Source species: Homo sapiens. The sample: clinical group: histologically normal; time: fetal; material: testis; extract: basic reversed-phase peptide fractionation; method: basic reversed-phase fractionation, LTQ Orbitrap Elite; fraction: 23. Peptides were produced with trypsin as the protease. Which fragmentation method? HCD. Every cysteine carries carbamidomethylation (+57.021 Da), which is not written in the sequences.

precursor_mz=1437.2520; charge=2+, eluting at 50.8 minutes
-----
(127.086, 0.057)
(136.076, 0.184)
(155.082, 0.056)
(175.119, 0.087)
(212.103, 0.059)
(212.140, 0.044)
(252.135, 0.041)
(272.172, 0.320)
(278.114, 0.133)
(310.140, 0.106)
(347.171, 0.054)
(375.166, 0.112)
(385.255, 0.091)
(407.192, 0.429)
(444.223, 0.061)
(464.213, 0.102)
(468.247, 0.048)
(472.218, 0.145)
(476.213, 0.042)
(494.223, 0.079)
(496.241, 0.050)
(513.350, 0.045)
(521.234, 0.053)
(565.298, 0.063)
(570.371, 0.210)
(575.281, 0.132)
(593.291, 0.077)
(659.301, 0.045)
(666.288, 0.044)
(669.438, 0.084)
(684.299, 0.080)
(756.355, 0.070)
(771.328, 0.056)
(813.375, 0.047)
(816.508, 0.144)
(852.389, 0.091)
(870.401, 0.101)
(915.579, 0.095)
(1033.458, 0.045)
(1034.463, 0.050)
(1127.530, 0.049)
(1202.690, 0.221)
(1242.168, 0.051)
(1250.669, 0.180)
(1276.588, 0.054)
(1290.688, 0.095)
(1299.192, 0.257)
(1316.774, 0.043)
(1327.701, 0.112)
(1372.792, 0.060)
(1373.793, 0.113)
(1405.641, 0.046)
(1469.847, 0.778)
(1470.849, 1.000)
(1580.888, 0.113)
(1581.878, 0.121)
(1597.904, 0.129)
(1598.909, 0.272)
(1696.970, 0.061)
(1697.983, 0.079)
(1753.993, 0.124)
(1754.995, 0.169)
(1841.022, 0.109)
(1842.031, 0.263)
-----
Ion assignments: 175.119 [y1 +R] | 272.172 [y2 +P] | 385.255 [y3 +I] | 513.350 [y4 +K] | 570.371 [y5 +G] | 669.438 [y6 +V] | 816.508 [y7 +F] | 915.579 [y8 +V] | 1202.690 [y11 +GTE] | 1372.792 [y13 +GI] | 1469.847 [y14 +P] | 1597.904 [y15 +Q] | 1696.970 [y16 +V] | 1753.993 [y17 +G] | 1841.022 [y18 +S] | 278.114 [b3 +YGG] | 375.166 [b4 +P] | 472.218 [b5 +P] | 684.299 [b7 +PD] | 771.328 [b8 +S] | 870.401 [b9 +V] | 1033.458 [b10 +Y] | 1276.588 [b13 +SGV] | 1580.888 [y15-NH3] | 666.288 [b7-H2O] | 852.389 [b9-H2O] | 347.171 [a4] | 444.223 [a5] | 127.086 [int(GP-CO)] | 155.082 [int(GP)] | 212.103 [int(GGP)] | 252.135 [int(GPP)] | 310.140 [int(PPD)] | 407.192 [int(PPPD)] | 494.223 [int(PPPDS)] | 496.241 [int(PPDSV)] | 593.291 [int(PPPDSV)] | 659.301 [int(PPDSVY)] | 136.076 [imm(Y)] | 1034.463 [b10 13C] | 1470.849 [y14 13C] | 1581.878 [y15-NH3 13C] | 1697.983 [y16 13C] | 1754.995 [y17 13C]
Suggested sequence: YGGPPPDSVYSGVQPGIGTEVFVGKIPR
Confidence: firm
Modifications: none; Formula: C132H201N33O39; Cleavages seen: 21 of 27; Protein: Heterogeneous nuclear ribonucleoprotein R (HNRNPR, O43390); Taxon: Homo sapiens